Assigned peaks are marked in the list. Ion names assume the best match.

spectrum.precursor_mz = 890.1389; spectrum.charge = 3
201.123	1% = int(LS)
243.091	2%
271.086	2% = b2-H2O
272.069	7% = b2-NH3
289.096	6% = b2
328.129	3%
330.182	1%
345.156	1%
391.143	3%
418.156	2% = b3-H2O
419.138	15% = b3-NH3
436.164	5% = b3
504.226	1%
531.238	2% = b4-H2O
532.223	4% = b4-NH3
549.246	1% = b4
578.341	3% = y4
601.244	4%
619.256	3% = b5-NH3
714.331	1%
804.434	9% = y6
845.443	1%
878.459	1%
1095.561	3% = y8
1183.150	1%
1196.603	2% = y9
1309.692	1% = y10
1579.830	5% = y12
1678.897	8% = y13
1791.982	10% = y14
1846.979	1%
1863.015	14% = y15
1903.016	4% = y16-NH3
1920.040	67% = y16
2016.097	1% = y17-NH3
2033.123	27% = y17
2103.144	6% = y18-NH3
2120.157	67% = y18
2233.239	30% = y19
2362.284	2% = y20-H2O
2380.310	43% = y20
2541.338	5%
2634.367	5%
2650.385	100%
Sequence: QC[+57.0215]FLSLGALVNRITYQPEFKQR
ID confidence: 99%
Monoisotopic mass: 2667.3955 Da; Mass error: -0.2 ppm; Share of listed intensity explained: 73%; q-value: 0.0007; Protein: Vitellogenin (NEMVEDRAFT_v1g205229, A7S177); Residues: 515-536; Stretches of unproven order: Q1-C2, N11-R12, Y15-Q16, P17-E18, F19-R22

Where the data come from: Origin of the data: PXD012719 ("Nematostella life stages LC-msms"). The sample material stems from Nematostella vectensis. Enzyme: trypsin. MS instrument: Q Exactive. Fragments with a clear isotope pattern were recalculated as singly charged ions.